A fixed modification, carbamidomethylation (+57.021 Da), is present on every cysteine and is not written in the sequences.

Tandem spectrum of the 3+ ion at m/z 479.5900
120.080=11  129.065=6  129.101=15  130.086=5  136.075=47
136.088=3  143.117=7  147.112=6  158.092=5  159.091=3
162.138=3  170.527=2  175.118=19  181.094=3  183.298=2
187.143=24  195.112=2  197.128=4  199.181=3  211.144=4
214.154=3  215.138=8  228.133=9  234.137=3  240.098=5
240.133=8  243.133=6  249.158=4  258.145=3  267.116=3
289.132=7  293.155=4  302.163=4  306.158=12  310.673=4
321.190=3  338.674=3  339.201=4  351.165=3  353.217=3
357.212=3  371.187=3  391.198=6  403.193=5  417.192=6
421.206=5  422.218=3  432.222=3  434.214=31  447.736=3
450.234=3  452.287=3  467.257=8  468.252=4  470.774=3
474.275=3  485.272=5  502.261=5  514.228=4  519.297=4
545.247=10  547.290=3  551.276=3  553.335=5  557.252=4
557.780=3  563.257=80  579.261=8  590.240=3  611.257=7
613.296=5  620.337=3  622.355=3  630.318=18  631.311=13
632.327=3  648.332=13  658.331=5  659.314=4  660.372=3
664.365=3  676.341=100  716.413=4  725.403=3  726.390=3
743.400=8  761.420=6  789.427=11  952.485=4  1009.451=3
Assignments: 175.118 y1; 306.158 y2; 434.214 y3; 563.257 y4; 676.341 y5; 338.674 y5++; 789.427 y6; 952.485 y7; 258.145 b2; 357.212 b3; 485.272 b4; 648.332 b5; 761.420 b6; 158.092 y1-NH3; 289.132 y2-NH3; 417.192 y3-NH3; 545.247 y4-H2O; 658.331 y5-H2O; 659.314 y5-NH3; 240.133 b2-H2O; 339.201 b3-H2O; 467.257 b4-H2O; 234.137 b4-H2O++; 630.318 b5-H2O; 631.311 b5-NH3; 743.400 b6-H2O; 620.337 a5; 215.138 int(LE-CO); 228.133 int(VQ); 243.133 int(LE); 391.198 int(VQY); 136.075 Y immonium
Likeliest peptide: EKVQYLLEQMR
P(correct): 99%
Elemental formula: C63H105N17O19S; Bond coverage: 9 of 10; Measured neutral mass: 1435.748 Da; Order not shown by the fragments: E1-K2

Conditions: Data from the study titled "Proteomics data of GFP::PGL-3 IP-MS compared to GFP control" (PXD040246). The sample under study is from Caenorhabditis elegans. Conditions of this sample: material: embryos; treatment: heat stress (26 °C); extract: GFP-Trap immunoprecipitation. Cleaved with trypsin. Instrument used: Orbitrap Exploris 480. Fragmentation used: HCD.